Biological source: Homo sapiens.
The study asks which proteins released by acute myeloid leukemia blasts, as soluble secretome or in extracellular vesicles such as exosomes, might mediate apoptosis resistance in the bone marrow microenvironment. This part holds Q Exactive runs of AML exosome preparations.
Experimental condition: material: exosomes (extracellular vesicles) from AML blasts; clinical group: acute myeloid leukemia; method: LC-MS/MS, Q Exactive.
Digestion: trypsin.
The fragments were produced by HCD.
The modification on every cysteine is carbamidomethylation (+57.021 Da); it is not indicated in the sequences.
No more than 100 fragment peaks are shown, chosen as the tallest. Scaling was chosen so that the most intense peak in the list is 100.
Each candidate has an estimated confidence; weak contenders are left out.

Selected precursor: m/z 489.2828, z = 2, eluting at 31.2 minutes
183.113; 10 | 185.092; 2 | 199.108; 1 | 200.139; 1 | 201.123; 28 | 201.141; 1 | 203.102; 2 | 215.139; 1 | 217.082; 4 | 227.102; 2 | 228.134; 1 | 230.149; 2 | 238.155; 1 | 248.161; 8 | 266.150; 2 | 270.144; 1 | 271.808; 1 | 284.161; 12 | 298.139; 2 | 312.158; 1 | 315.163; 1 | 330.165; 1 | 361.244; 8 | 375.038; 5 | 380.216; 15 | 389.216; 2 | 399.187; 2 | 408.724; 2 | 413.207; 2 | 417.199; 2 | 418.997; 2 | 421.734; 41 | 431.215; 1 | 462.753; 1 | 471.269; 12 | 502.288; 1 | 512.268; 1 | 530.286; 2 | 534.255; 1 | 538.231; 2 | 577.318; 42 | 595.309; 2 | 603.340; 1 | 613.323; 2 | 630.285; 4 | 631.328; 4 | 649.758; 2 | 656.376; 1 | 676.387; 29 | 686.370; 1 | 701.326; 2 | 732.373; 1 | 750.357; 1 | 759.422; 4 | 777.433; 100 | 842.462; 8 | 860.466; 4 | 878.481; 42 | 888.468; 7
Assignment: VTTVSELTK (0.99)
Modified residues: none
Molecular formula: C42H76N10O16
Calculated mass: 976.5441 Da
Error: +7.1 ppm
Measured neutral mass: 976.551 Da
Order taken from the database: S5-E6, T8-K9
Labelled peaks: y2+ (248.161), y3+ (361.244), y5+ (577.318), y6+ (676.387), y7+ (777.433), y7++ (389.216), y8+ (878.481), b2+ (201.123), y2-H2O+ (230.149), y7-H2O+ (759.422), y7-H2O++ (380.216), y8-H2O+ (860.466), b2-H2O+ (183.113), b3-H2O+ (284.161), TT-H2O internal (185.092), TT internal (203.102), LT internal (215.139), SE internal (217.082), SEL-H2O internal (312.158), SEL internal (330.165), TVSE internal (417.199), SELT internal (431.215)